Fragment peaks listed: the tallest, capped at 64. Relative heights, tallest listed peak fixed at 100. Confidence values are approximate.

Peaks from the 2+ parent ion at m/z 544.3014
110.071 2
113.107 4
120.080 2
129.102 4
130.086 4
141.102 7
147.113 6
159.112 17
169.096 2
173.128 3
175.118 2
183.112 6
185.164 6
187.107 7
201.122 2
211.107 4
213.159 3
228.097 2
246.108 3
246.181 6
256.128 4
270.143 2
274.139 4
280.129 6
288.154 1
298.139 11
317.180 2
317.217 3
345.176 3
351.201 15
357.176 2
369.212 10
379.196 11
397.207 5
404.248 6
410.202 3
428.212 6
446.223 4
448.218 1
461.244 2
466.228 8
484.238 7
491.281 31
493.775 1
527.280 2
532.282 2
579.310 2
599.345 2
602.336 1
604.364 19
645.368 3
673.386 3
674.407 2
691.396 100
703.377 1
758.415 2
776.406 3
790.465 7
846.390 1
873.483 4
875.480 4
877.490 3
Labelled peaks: y1+ (147.113); y2+ (246.181); y3+ (317.217); y4+ (404.248); y5+ (491.281); y6+ (604.364); y7+ (691.396); y8+ (790.465); y9+ (877.490); b2+ (211.107); b3+ (298.139); b4+ (397.207); b5+ (484.238); y1-H2O+ (129.102); y1-NH3+ (130.086); y7-H2O+ (673.386); b3-H2O+ (280.129); b4-H2O+ (379.196); b5-H2O+ (466.228); b6-H2O+ (579.310); a2+ (183.112); a3+ (270.143); a4+ (369.212); int. VS-CO (159.112); int. VS-H2O (169.096); int. SI-CO (173.128); int. VS (187.107); int. SI (201.122); int. SSA-H2O (228.097); int. SSA (246.108); int. SVS-H2O (256.128); int. SVS (274.139); int. SIS (288.154); int. SSAV (345.176)
ID: [Gln->pyro-Glu]-QVSVSISSAVK, firm, 99%
Chemical formula: C47H82N12O17 | Monoisotopic mass: 1086.5921 Da | Precursor error: -3.5 ppm | Intensity explained: 78% | Bond coverage: 9 of 10 | Protein match: G-protein coupled receptor 183 (GPR183, P32249) | Measured neutral mass: 1086.588 Da | Residues whose order the peaks leave open: Q1-V2

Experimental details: organism=Homo sapiens. The protease here was trypsin. Ions fragmented via HCD.